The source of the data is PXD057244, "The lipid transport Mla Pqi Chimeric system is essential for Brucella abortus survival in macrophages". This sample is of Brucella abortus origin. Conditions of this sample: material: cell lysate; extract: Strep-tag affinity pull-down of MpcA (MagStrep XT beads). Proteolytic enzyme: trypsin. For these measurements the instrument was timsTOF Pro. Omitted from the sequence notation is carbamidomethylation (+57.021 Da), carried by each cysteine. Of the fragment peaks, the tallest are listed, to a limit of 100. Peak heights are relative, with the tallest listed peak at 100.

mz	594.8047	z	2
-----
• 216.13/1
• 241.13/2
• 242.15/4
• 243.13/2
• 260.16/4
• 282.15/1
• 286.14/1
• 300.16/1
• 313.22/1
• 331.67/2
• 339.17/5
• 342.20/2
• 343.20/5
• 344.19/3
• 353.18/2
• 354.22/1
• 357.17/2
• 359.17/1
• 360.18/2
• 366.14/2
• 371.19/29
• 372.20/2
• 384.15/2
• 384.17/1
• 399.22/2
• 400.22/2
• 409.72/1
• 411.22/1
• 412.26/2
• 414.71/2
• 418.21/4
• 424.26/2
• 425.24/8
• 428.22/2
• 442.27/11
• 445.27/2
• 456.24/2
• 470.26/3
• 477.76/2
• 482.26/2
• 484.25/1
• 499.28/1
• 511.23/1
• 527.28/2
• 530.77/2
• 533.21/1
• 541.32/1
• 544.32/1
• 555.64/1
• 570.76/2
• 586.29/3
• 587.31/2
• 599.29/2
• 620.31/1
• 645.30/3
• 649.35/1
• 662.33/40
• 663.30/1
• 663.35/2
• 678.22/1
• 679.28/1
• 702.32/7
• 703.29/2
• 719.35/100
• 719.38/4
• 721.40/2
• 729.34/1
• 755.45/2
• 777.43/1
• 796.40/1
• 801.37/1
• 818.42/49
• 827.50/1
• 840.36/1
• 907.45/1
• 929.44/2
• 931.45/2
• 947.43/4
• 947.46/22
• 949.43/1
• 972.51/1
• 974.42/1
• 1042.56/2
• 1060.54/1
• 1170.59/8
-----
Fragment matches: 418.21 y3 +NER | 662.33 y5 +PF | 331.67 y5^2+ | 719.35 y6 +G | 360.18 y6^2+ | 818.42 y7 +V | 409.72 y7^2+ | 947.46 y8 +E | 1060.54 y9 +L | 530.77 y9^2+ | 242.15 b3 +AGL | 371.19 b4 +E | 470.26 b5 +V | 527.28 b6 +G | 645.30 y5-17 | 702.32 y6-17 | 929.44 y8-18 | 353.18 b4-18 | 343.20 a4 | 442.27 a5 | 586.29 prec-17^2+ | 282.15 GLE-18 internal | 286.14 EVG internal | 300.16 GLE internal | 359.17 PFN internal
Sequences that fit:
  AGLEVGPFNER - secure
Formula: C52H81N15O17 | Protein match: Outer membrane protein beta-barrel domain-containing protein (BruAb1_1464, Q57C42) | Species: Brucella abortus | Observed mass: 1187.595 Da | Residues whose order the peaks leave open: A1-G2, P7-F8, N9-R11